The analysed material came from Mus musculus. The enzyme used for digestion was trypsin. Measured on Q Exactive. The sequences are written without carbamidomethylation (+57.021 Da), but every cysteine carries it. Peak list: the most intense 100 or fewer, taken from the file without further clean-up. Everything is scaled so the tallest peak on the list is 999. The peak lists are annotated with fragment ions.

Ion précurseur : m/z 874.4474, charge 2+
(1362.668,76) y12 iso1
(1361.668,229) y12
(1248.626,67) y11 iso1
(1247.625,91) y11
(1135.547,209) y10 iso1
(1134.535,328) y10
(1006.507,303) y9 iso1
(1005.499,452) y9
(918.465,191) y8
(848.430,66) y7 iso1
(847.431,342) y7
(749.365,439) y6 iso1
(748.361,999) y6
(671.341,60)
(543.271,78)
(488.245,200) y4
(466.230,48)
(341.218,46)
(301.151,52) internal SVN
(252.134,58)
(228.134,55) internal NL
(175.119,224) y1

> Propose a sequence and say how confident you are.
{"LSSVNLESAVPYPTDR": "almost certain, 99%"}

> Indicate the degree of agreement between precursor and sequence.
The calculated m/z comes out at 874.4467, for an error of +0.8 ppm.